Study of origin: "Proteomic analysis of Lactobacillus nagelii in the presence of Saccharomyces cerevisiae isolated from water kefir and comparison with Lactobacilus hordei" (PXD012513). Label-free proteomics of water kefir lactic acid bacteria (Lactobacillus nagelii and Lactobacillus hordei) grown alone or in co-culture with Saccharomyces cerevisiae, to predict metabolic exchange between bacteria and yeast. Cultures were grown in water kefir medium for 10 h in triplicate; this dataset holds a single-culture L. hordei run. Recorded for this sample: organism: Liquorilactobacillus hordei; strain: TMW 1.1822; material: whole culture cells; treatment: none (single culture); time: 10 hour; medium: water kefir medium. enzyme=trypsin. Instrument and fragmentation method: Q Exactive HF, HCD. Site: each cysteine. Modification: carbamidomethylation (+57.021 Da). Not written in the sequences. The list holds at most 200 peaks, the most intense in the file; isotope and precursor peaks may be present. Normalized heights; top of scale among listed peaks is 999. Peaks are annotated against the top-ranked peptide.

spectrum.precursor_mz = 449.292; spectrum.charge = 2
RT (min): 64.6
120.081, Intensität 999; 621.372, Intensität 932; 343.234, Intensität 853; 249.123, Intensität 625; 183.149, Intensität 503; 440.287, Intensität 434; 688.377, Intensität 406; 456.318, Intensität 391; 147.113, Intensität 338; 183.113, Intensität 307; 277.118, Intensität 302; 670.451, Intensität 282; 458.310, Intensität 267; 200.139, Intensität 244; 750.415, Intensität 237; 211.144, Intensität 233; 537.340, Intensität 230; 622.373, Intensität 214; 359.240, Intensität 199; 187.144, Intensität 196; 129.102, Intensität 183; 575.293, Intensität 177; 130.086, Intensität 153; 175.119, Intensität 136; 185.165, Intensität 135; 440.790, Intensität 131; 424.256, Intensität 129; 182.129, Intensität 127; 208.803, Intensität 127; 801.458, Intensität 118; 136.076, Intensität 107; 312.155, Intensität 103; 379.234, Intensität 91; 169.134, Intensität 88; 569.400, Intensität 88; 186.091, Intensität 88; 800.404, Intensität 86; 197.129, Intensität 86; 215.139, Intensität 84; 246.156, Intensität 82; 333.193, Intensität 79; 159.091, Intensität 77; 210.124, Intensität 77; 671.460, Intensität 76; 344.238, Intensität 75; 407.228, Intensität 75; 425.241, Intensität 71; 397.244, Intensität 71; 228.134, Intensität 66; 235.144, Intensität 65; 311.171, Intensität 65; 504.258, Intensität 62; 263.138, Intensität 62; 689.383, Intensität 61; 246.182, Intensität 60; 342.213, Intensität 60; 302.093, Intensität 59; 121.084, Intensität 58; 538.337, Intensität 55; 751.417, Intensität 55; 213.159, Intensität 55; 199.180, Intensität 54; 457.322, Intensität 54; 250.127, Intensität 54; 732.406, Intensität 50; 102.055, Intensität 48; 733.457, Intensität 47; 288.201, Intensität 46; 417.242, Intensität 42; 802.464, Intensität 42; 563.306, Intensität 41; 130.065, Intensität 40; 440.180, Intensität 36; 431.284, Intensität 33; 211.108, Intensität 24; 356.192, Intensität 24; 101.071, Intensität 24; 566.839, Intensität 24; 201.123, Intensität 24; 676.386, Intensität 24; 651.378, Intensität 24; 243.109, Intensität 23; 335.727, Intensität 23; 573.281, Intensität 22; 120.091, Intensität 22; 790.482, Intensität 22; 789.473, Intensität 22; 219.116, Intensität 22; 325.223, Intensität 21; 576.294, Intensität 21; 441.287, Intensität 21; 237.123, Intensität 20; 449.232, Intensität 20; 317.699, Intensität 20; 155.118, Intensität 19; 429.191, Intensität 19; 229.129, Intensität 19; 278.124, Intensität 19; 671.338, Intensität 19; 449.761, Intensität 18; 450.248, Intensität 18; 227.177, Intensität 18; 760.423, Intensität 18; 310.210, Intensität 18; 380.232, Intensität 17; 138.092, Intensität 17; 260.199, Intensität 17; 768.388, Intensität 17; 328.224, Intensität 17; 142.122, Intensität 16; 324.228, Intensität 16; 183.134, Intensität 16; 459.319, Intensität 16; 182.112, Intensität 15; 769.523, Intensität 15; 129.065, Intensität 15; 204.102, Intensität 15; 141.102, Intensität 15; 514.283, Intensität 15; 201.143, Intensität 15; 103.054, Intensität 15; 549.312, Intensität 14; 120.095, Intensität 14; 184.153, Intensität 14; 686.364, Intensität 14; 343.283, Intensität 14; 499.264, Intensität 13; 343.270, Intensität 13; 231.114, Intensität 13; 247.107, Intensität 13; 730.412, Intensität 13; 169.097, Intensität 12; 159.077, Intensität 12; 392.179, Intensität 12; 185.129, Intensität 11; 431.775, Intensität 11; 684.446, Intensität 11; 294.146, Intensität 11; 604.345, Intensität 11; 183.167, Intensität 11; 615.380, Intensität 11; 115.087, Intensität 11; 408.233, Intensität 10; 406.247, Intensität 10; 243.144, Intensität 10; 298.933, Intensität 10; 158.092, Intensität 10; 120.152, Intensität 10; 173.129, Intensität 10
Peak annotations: 147.113 -> y1 +K, 246.182 -> y2 +V, 343.234 -> y3 +P, 456.318 -> y4 +I, 569.400 -> y5 +I, 670.451 -> y6 +T, 335.727 -> y6^2+, 769.523 -> y7 +V, 228.134 -> b2 +QV, 129.102 -> y1-H2O, 130.086 -> y1-NH3, 325.223 -> y3-H2O, 210.124 -> b2-H2O, 211.108 -> b2-NH3, 311.171 -> b3-H2O, 312.155 -> b3-NH3, 424.256 -> b4-H2O, 425.241 -> b4-NH3, 537.340 -> b5-H2O, 733.457 -> b7-H2O, 101.071 -> a1, 200.139 -> a2, 440.287 -> parent-H2O^2+, 310.210 -> int IPV, 324.228 -> int IIP, 328.224 -> int TII, 201.143 -> a2 13C, 344.238 -> y3 13C, 440.790 -> parent-H2O^2+ 13C, 441.287 -> parent-H2O^2+ 13C2, 457.322 -> y4 13C, 671.460 -> y6 13C
Top candidate: QVTIIPVK
Probability correct: 99%
Other possibilities: -
Calculated monoisotopic mass: 896.5695 Da | Cleavages seen: 7 of 7 | Source protein: Threonine--tRNA ligase (thrS, A0A3Q8C9X4) | Location: 546-553 | Measured neutral mass: 896.569 Da | Residues the ladder does not order: none
Looks chimeric with: FEYVLAR, charge 2, m/z 449.24; its peaks: 175.119 -> y1, 246.156 -> y2, 277.118 -> b2, 359.240 -> y3, 440.180 -> b3, 458.310 -> y4, 621.372 -> y5, 750.415 -> y6